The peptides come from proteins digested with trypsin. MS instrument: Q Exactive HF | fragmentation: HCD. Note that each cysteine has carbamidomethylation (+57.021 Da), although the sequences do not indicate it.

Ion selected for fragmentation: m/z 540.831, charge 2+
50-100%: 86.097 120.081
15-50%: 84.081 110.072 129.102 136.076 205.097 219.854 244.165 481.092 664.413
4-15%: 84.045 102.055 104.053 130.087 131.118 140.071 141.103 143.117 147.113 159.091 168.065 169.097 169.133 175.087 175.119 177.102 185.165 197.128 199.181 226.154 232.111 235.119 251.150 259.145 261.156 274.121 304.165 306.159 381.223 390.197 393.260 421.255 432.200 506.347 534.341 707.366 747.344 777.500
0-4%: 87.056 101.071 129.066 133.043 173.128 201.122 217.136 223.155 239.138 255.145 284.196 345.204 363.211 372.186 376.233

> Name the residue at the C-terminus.
Lysine, written K.

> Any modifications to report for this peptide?
No, there is none to report.

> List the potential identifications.
FGVLGIIHPK
Confidence: firm, 99%

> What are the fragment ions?
immonium L/I (86.10); immonium F (120.08); immonium H (110.07); b(2) (205.10); y(1)-H2O (129.10); immonium K-NH3 (84.08); y(2) (244.17); y(6) (664.41); y(1) (147.11); int(GIIH) (421.26); b(3) (304.17); y(1)-NH3 (130.09); a(2) (177.10); y(7) (777.50); y(3) (381.22); int(HP) (235.12); int(IH) (251.15); y(2)-H2O (226.15); int(LGI) (284.20); y(3)-H2O (363.21); int(IH-CO) (223.16)

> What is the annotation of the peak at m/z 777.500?
You are looking at y(7) at m/z 777.500, which corresponds to the last 7 residues (LGIIHPK), charge 1+.

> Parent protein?
Phenylalanine--tRNA ligase beta subunit (PF3D7_1104000, Q8IIW2), residues 587 to 596.

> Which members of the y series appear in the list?
y1, y2, y3, y6 and y7.

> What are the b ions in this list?
b2 and b3.